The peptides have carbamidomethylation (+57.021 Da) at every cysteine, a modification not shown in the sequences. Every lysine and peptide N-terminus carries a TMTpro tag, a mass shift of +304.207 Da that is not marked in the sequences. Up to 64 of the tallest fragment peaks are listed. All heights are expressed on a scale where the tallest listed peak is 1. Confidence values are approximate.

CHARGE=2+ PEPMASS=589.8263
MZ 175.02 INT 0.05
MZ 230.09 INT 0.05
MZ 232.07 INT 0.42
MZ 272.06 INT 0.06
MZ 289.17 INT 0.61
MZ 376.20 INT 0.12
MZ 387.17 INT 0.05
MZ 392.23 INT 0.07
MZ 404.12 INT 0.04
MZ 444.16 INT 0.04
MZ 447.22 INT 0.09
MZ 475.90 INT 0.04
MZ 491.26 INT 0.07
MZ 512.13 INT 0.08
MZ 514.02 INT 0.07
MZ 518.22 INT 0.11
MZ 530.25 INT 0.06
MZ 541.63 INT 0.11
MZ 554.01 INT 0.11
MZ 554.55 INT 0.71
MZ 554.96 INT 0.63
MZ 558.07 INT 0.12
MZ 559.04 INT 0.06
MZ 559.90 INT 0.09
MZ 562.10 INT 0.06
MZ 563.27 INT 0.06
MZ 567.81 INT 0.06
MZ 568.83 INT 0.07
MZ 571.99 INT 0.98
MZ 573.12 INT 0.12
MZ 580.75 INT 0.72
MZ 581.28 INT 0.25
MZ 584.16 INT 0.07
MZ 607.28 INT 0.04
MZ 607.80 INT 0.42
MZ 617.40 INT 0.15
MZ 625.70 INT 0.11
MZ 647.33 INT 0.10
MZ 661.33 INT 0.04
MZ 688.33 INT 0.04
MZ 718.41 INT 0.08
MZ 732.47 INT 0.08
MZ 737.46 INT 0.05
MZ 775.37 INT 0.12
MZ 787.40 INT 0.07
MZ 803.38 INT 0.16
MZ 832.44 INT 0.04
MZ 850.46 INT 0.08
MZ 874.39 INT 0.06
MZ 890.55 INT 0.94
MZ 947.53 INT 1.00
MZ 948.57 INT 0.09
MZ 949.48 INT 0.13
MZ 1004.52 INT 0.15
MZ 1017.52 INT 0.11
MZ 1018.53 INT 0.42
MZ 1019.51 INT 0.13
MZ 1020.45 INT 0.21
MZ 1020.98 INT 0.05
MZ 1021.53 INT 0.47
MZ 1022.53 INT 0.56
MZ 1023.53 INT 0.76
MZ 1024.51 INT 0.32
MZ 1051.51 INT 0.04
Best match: AAAVTGN[Deamidated]GGR (0.98)
Modifications: deamidation on N7; Chemical formula: C42[13C]7H84N14[15N]2O17; Precursor error: +0.4 ppm; Explained intensity: 39%; Protein: Putative oxidoreductase (Putative secreted protein) (KY5_7082, A0A291QJV4); Location: 285-294; Organism: Streptomyces formicae; Observed mass: 1177.638 Da; Stretches of unproven order: none
Peak annotations: 947.53 [b8] | 890.55 [b7] | 580.75 [precursor-H2O^2+] | 289.17 [y3] | 232.07 [y2] | 803.38 [y9] | 617.40 [b4] | 1004.52 [b9] | 775.37 [b6] | 376.20 [b1] | 518.22 [b3] | 948.57 [b8 13C] | 447.22 [b2] | 732.47 [y8] | 718.41 [b5] | 272.06 [y3-NH3] | 562.10 [y6] | 387.17 [y4-NH3] | 175.02 [y1] | 661.33 [y7] | 444.16 [y5-NH3] | 404.12 [y4]

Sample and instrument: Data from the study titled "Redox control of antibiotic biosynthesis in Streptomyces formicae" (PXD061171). Biological source: Streptomyces formicae. The sample: material: whole-cell biomass; medium: SFM agar; time: 5 days growth. Peptides were produced with trypsin as the protease. MS2 spectra: CID, acquired on Orbitrap Eclipse. Expect fragment mass errors of up to 0.5 m/z.